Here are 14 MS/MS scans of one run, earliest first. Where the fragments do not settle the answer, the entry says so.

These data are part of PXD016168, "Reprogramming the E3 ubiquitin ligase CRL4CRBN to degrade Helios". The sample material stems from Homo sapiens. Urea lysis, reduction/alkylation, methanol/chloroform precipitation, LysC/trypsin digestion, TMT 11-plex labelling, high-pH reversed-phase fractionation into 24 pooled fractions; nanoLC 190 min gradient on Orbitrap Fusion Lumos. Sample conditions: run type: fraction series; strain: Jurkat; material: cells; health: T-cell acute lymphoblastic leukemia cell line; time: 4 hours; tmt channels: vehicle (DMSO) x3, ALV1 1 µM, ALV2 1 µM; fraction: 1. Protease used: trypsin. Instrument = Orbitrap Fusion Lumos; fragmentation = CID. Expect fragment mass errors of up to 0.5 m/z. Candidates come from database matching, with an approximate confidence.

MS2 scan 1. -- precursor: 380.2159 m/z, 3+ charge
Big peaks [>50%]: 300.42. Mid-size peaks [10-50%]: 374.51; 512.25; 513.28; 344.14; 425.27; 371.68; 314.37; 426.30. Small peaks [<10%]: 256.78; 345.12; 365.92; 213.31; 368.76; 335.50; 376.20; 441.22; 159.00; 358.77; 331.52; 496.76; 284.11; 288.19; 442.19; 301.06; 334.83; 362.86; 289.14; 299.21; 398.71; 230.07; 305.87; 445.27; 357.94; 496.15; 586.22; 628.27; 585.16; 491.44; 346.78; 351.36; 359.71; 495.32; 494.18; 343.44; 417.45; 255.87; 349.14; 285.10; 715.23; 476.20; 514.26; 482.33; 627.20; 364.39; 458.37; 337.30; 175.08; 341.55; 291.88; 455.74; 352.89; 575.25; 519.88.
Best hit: [+229.1629]-NPWSHLR
Probability correct: 99%
Intensity explained: 34% | Backbone bonds with an ion: 6 of 6 | Stretches of unproven order: none
Matched peaks:
* 175.08 = y1
* 288.19 = y2
* 425.27 = y3
* 213.31 = y3++
* 512.25 = y4
* 256.78 = y4++
* 344.14 = b1
* 441.22 = b2
* 314.37 = b3++
* 374.51 = p-H2O+++
* 159.00 = Imm-W

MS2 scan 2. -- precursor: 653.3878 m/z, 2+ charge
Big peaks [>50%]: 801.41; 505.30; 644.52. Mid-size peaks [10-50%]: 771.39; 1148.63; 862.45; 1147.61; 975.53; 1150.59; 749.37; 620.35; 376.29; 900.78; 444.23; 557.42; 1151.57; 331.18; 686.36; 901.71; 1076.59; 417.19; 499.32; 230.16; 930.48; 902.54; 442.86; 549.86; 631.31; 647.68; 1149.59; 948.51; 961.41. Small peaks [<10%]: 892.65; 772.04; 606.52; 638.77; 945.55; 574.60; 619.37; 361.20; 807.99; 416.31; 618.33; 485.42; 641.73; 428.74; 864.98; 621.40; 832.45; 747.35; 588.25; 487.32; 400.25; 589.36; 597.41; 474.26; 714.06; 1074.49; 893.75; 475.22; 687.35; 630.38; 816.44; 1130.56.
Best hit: [+229.1629]-TILEDEK[+229.1629]
Probability correct: 99%
Intensity explained: 47% | Backbone bonds with an ion: 6 of 6 | Stretches of unproven order: none
Matched peaks:
* 376.29 = y1
* 505.30 = y2
* 620.35 = y3
* 749.37 = y4
* 862.45 = y5
* 975.53 = y6
* 331.18 = b1
* 444.23 = b2
* 557.42 = b3
* 686.36 = b4
* 801.41 = b5
* 930.48 = b6
* 487.32 = y2-H2O
* 416.31 = a2
* 644.52 = p-H2O++
* 621.40 = y3 iso1
* 687.35 = b4 iso1

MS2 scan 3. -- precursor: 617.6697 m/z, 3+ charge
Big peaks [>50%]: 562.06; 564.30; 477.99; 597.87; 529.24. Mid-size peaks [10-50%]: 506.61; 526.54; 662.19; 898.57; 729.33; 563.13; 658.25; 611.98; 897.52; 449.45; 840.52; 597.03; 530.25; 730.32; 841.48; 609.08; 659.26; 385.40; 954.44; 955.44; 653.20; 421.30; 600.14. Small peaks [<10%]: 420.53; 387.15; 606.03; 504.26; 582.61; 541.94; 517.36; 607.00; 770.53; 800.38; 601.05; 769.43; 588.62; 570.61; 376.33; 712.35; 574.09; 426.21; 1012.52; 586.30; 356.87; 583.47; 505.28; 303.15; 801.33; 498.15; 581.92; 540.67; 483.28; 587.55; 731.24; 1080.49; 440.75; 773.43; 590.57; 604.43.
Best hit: [+229.1629]-LAALGGGAGPGAAEPEQR
Probability correct: 99%
Intensity explained: 53% | Backbone bonds with an ion: 8 of 17 | Stretches of unproven order: L1-G7, P10-G11, P15-E16, Q17-R18
Matched peaks:
* 303.15 = y2
* 529.24 = y4
* 658.25 = y5
* 729.33 = y6
* 800.38 = y7
* 954.44 = y9
* 477.99 = y9++
* 506.61 = y10++
* 541.94 = y11++
* 769.43 = b7
* 385.40 = b7++
* 840.52 = b8
* 897.52 = b9
* 449.45 = b9++
* 526.54 = b11++
* 562.06 = b12++
* 662.19 = b14++
* 517.36 = b11-H2O++
* 611.98 = p-H2O+++
* 530.25 = y4 iso1

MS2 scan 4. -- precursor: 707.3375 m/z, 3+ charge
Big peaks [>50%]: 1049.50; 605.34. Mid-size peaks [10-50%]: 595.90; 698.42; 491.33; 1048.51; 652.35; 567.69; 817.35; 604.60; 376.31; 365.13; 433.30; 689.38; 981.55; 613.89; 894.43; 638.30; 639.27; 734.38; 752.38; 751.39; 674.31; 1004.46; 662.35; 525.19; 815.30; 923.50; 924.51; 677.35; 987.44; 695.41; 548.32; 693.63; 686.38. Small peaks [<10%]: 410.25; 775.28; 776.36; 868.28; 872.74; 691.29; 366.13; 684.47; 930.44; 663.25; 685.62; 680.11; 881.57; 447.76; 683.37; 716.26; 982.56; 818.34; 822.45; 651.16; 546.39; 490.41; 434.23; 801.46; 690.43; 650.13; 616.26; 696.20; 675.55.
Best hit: [+229.1629]-GM[+15.9949]GLSMGSM[+15.9949]IC[+57.0215]GWDK[+229.1629]
Probability correct: 55%
Not ruled out: [+229.1629]-GM[+15.9949]GLSM[+15.9949]GSMIC[+57.0215]GWDK[+229.1629] (25%); [+229.1629]-GMGLSM[+15.9949]GSM[+15.9949]IC[+57.0215]GWDK[+229.1629] (5%)
Same sequence; the site is what is uncertain.
Matched peaks (best match):
* 376.31 = y1
* 491.33 = y2
* 677.35 = y3
* 734.38 = y4
* 894.43 = y5
* 447.76 = y5++
* 650.13 = y9++
* 822.45 = b6
* 613.89 = b10++
* 548.32 = b9-H2O++
* 815.30 = b13++ or y12++

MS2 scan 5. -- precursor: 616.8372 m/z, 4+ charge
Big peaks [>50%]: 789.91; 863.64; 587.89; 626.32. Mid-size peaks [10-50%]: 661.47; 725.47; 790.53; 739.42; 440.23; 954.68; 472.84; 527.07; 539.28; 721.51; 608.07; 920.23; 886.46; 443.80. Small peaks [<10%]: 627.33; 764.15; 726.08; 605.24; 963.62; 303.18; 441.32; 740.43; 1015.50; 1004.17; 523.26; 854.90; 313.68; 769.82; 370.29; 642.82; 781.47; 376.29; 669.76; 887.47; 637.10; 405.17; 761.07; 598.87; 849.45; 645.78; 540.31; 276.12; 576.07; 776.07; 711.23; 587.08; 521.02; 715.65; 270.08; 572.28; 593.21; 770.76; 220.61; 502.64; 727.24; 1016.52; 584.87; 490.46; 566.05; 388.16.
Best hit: [+229.1629]-LK[+229.1629]EDTEFQEFLSVHQR
Probability correct: 99%
Intensity explained: 78% | Backbone bonds with an ion: 12 of 15 | Stretches of unproven order: L1-D4
Matched peaks:
* 303.18 = y2
* 440.23 = y3
* 220.61 = y3++
* 539.28 = y4
* 626.32 = y5
* 313.68 = y5++
* 739.42 = y6
* 886.46 = y7
* 443.80 = y7++
* 1015.50 = y8
* 572.28 = y9++
* 645.78 = y10++
* 761.07 = y12++
* 472.84 = b4++
* 523.26 = b5++
* 587.89 = b6++
* 661.47 = b7++
* 725.47 = b8++
* 789.91 = b9++
* 863.64 = b10++
* 920.23 = b11++
* 963.62 = b12++
* 764.15 = b15+++
* 954.68 = b12-H2O++
* 721.51 = b14+++ or y6-H2O
* 441.32 = y3 iso1
* 540.31 = y4 iso1
* 627.33 = y5 iso1
* 740.43 = y6 iso1
* 887.47 = y7 iso1
* 1016.52 = y8 iso1

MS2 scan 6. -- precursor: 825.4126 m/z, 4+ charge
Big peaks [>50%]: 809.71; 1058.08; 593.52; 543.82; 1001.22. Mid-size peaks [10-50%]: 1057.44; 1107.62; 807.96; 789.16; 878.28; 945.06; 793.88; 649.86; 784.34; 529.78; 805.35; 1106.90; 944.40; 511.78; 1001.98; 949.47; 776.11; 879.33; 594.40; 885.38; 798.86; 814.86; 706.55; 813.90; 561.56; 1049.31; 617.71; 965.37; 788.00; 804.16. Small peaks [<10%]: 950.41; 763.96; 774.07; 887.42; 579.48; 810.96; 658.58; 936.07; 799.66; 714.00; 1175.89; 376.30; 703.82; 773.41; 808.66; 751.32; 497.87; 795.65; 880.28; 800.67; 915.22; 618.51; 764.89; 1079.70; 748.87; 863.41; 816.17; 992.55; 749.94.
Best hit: [+229.1629]-EEM[+15.9949]QDAHVILNDITEEC[+57.0215]RPPSSLITR
Probability correct: 90%
Intensity explained: 35% | Backbone bonds with an ion: 7 of 25 | Stretches of unproven order: E1-D5, D12-R26
Matched peaks:
* 887.42 = y15++
* 944.40 = y16++
* 1001.22 = y17++
* 1175.89 = y20++
* 784.34 = y20+++
* 807.96 = y21+++
* 878.28 = b5
* 949.47 = b6
* 543.82 = b7++
* 593.52 = b8++
* 649.86 = b9++
* 706.55 = b10++
* 1057.44 = y18++ or b16++
* 879.33 = b5 iso1
* 950.41 = b6 iso1

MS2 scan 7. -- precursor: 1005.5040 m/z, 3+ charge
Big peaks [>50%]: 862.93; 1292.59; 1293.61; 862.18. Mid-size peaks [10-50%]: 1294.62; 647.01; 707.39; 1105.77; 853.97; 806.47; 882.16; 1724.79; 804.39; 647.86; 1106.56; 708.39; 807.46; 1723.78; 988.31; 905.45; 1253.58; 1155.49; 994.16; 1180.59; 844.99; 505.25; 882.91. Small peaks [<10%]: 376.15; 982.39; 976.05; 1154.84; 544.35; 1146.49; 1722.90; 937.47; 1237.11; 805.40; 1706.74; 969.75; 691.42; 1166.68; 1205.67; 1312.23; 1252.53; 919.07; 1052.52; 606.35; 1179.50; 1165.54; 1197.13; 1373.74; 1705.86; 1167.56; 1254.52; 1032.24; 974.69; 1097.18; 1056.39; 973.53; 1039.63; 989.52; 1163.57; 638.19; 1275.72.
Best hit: [+229.1629]-NAEFLTC[+57.0215]NIPTSNASNNMVTTEK[+229.1629]
Probability correct: 99%
Intensity explained: 58% | Backbone bonds with an ion: 15 of 22 | Stretches of unproven order: N1-E3, C7-N8, P10-A14
Matched peaks:
* 376.15 = y1
* 505.25 = y2
* 606.35 = y3
* 707.39 = y4
* 806.47 = y5
* 937.47 = y6
* 1165.54 = y8
* 1252.53 = y9
* 1722.90 = y14
* 862.18 = y14++
* 1105.77 = y18++
* 544.35 = b3
* 691.42 = b4
* 804.39 = b5
* 905.45 = b6
* 1179.50 = b8
* 1292.59 = b9
* 647.01 = b9++
* 882.16 = b14++
* 982.39 = b16++
* 1039.63 = b17++
* 1154.84 = b19++
* 1705.86 = y14-NH3
* 1097.18 = y18-H2O++
* 973.53 = b16-H2O++
* 708.39 = y4 iso1
* 805.40 = b5 iso1
* 807.46 = y5 iso1
* 1293.61 = b9 iso1
* 1706.74 = y14-NH3 iso1

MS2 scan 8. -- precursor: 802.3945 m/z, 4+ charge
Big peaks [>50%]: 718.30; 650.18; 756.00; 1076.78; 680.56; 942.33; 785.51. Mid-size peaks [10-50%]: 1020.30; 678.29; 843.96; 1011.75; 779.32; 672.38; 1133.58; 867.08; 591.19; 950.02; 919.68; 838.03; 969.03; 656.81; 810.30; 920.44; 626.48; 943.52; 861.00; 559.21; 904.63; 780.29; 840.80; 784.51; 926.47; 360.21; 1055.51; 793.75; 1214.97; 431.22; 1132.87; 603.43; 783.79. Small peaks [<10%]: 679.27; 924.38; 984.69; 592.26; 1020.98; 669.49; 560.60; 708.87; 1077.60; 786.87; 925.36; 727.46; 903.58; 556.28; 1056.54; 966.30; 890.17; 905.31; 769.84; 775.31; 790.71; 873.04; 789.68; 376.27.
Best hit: [+229.1629]-HDDRLNEESGALLQC[+57.0215]ALLYTSC[+57.0215]AGQR
Probability correct: 99%
Intensity explained: 60% | Backbone bonds with an ion: 15 of 25 | Stretches of unproven order: H1-A11
Matched peaks:
* 360.21 = y3
* 431.22 = y4
* 591.19 = y5
* 678.29 = y6
* 779.32 = y7
* 942.33 = y8
* 1055.51 = y9
* 727.46 = b11++
* 783.79 = b12++
* 840.80 = b13++
* 904.63 = b14++
* 603.43 = b14+++
* 984.69 = b15++
* 656.81 = b15+++
* 1020.30 = b16++
* 680.56 = b16+++
* 1076.78 = b17++
* 718.30 = b17+++
* 1132.87 = b18++
* 1214.97 = b19++
* 810.30 = b19+++
* 843.96 = b20+++
* 926.47 = b22+++
* 950.02 = b23+++
* 969.03 = b24+++
* 1011.75 = b25+++
* 924.38 = y8-H2O
* 592.26 = y5 iso1
* 679.27 = y6 iso1
* 780.29 = y7 iso1
* 943.52 = y8 iso1
* 1056.54 = y9 iso1

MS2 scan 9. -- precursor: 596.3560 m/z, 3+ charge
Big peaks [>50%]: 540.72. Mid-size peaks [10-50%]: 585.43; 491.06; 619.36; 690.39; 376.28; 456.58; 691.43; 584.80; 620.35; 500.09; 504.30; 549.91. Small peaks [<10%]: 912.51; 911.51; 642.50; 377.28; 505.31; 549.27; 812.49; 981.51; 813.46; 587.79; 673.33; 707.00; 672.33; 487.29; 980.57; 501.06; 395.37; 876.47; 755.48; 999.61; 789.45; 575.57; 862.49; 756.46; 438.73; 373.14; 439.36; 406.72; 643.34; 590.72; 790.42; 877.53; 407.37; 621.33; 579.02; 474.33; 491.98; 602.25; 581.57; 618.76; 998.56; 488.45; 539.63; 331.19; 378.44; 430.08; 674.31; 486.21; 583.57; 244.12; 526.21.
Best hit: [+229.1629]-LMPALGVSVADQK[+229.1629]
Probability correct: 99%
Intensity explained: 66% | Backbone bonds with an ion: 9 of 12 | Stretches of unproven order: L1-M2, P3-L5
Matched peaks:
* 376.28 = y1
* 504.30 = y2
* 619.36 = y3
* 690.39 = y4
* 789.45 = y5
* 876.47 = y6
* 438.73 = y6++
* 474.33 = b2
* 755.48 = b5
* 812.49 = b6
* 406.72 = b6++
* 911.51 = b7
* 456.58 = b7++
* 998.56 = b8
* 500.09 = b8++
* 584.80 = b10++
* 487.29 = y2-NH3
* 673.33 = y4-NH3
* 980.57 = b8-H2O
* 491.06 = b8-H2O++
* 540.72 = b9-H2O++
* 377.28 = y1 iso1
* 488.45 = y2-NH3 iso1
* 620.35 = y3 iso1
* 674.31 = y4-NH3 iso1
* 877.53 = y6 iso1

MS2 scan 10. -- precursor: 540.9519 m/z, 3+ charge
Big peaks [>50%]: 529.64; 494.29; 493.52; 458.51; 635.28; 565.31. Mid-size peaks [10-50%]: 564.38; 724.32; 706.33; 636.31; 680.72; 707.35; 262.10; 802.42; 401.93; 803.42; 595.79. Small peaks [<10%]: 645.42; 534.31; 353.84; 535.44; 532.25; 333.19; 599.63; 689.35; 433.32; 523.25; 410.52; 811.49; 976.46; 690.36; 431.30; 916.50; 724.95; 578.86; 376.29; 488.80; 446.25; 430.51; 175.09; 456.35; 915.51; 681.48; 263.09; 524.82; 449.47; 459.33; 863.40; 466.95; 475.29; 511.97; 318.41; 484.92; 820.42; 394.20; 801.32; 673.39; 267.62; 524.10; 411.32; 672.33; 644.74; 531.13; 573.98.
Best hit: [+229.1629]-C[+57.0215]LGELLAAAC[+57.0215]ASR
Probability correct: 99%
Intensity explained: 66% | Backbone bonds with an ion: 9 of 12 | Stretches of unproven order: C1-E4
Matched peaks:
* 175.09 = y1
* 262.10 = y2
* 333.19 = y3
* 564.38 = y5
* 635.28 = y6
* 706.33 = y7
* 353.84 = y7++
* 466.95 = y9++
* 689.35 = b4
* 802.42 = b5
* 915.51 = b6
* 458.51 = b6++
* 493.52 = b7++
* 529.64 = b8++
* 565.31 = b9++
* 680.72 = b11++
* 724.32 = b12++
* 401.93 = b5++ or y8-NH3++
* 636.31 = y6 iso1

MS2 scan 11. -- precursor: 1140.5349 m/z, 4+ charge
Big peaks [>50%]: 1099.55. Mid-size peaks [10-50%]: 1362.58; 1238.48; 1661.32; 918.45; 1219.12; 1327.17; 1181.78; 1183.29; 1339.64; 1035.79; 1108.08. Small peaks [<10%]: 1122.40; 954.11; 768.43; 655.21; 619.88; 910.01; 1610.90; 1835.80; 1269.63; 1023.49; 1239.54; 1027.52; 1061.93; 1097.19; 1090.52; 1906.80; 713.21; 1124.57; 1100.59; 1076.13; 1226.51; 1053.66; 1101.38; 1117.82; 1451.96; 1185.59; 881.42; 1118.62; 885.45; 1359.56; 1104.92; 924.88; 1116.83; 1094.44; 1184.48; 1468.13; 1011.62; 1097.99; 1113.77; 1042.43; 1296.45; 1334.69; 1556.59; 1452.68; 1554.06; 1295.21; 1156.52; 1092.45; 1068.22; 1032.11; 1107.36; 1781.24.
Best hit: [+229.1629]-K[+229.1629]EPDAEPAEGEEEEAQPAATDAPNGDLTPEMILSMM[+15.9949]DR
Probability correct: 45%
Not ruled out: [+229.1629]-K[+229.1629]EPDAEPAEGEEEEAQPAATDAPNGDLTPEMILSM[+15.9949]MDR (40%)
Same sequence; the site is what is uncertain.
Matched peaks (best match):
* 655.21 = y5
* 768.43 = y6
* 881.42 = y7
* 1238.48 = y10
* 619.88 = y10++
* 1339.64 = y11
* 1452.68 = y12
* 1835.80 = y16
* 918.45 = y16++
* 1906.80 = y17
* 954.11 = y17++
* 1011.62 = y18++
* 1061.93 = y19++
* 1181.78 = y22++
* 1035.79 = b15++
* 1099.55 = b16++
* 1219.12 = b19++
* 1269.63 = b20++
* 1327.17 = b21++
* 1362.58 = b22++
* 1468.13 = b24++
* 1610.90 = b27++
* 1661.32 = b28++
* 1239.54 = y10 iso1

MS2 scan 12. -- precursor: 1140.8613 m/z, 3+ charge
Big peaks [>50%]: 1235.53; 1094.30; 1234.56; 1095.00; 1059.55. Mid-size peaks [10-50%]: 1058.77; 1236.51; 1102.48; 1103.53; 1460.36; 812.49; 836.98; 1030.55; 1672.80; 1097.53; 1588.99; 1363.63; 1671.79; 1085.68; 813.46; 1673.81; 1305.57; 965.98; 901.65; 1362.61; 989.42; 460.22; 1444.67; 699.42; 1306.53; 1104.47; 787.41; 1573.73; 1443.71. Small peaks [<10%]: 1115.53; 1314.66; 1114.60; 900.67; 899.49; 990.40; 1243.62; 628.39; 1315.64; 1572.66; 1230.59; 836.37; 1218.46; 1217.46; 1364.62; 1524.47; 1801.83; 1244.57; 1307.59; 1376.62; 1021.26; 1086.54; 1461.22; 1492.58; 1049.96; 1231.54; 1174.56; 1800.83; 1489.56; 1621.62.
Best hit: [+229.1629]-TEPAALSSQEAEEVEEEGAPDYENLQELN
Probability correct: 99%
Intensity explained: 41% | Backbone bonds with an ion: 15 of 28 | Stretches of unproven order: T1-E2, P3-A4, S8-Q9, P20-N29
Matched peaks:
* 1234.56 = y10
* 1305.57 = y11
* 1362.61 = y12
* 460.22 = b2
* 628.39 = b4
* 699.42 = b5
* 812.49 = b6
* 899.49 = b7
* 1114.60 = b9
* 1243.62 = b10
* 1314.66 = b11
* 1443.71 = b12
* 1572.66 = b13
* 1671.79 = b14
* 836.37 = b14++
* 1800.83 = b15
* 1058.77 = b18++
* 1094.30 = b19++
* 1217.46 = y10-NH3
* 1097.53 = b9-NH3
* 813.46 = b6 iso1
* 1244.57 = b10 iso1
* 1306.53 = y11 iso1
* 1315.64 = b11 iso1
* 1573.73 = b13 iso1

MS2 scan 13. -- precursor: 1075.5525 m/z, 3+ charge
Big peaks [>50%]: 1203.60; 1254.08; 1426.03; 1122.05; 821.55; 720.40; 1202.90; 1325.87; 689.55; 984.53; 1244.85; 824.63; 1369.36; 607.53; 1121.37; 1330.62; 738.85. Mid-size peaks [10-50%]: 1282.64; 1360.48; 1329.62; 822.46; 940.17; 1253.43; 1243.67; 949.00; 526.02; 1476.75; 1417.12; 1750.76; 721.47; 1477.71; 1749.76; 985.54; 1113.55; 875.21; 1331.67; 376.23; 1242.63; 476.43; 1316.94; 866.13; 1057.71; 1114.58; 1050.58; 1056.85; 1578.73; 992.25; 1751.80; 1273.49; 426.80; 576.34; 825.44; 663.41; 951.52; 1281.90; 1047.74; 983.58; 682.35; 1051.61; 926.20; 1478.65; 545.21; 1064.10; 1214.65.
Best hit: [+229.1629]-VTDHLGVVYYVGDTFSEEYTGSSLK[+229.1629]
Probability correct: 99%
Intensity explained: 53% | Backbone bonds with an ion: 18 of 24 | Stretches of unproven order: V1-D3, L5-G6, Y10-V11, G12-D13, S23-L24
Matched peaks:
* 376.23 = y1
* 576.34 = y3
* 663.41 = y4
* 720.40 = y5
* 821.55 = y6
* 984.53 = y7
* 1113.55 = y8
* 1242.63 = y9
* 1329.62 = y10
* 1476.75 = y11
* 1749.76 = y14
* 545.21 = b3
* 682.35 = b4
* 426.80 = b6++
* 951.52 = b7
* 476.43 = b7++
* 1050.58 = b8
* 526.02 = b8++
* 607.53 = b9++
* 824.63 = b13++
* 992.25 = b16++
* 1056.85 = b17++
* 1121.37 = b18++
* 1202.90 = b19++
* 1253.43 = b20++
* 1281.90 = b21++
* 1047.74 = b17-H2O++
* 738.85 = y11++ or b11++
* 875.21 = b14++ or y14++
* 721.47 = y5 iso1
* 822.46 = y6 iso1
* 985.54 = y7 iso1
* 1051.61 = b8 iso1
* 1114.58 = y8 iso1
* 1477.71 = y11 iso1
* 1750.76 = y14 iso1

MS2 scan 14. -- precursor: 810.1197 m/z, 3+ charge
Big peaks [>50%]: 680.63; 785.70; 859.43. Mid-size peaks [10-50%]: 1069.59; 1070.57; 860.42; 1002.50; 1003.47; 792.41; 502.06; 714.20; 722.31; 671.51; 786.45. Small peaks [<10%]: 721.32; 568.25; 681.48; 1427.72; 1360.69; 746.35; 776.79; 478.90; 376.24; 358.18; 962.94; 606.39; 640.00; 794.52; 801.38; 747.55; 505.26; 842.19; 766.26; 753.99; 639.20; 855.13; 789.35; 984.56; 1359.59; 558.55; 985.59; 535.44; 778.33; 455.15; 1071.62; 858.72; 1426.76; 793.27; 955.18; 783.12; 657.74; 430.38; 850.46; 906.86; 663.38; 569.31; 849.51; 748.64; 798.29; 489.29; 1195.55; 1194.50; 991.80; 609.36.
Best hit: [+229.1629]-QSATEIPLPM[+15.9949]LPLADTEK[+229.1629]
Probability correct: 99%
Intensity explained: 63% | Backbone bonds with an ion: 9 of 17 | Stretches of unproven order: Q1-E5, P7-L8, P9-L11, P12-L13
Matched peaks:
* 376.24 = y1
* 505.26 = y2
* 606.39 = y3
* 721.32 = y4
* 792.41 = y5
* 1002.50 = y7
* 502.06 = y7++
* 680.63 = y10++
* 785.70 = y12++
* 842.19 = y13++
* 746.35 = b5
* 859.43 = b6
* 1069.59 = b8
* 1426.76 = b11
* 714.20 = b11++
* 984.56 = y7-H2O
* 671.51 = y10-H2O++
* 793.27 = y5 iso1
* 860.42 = b6 iso1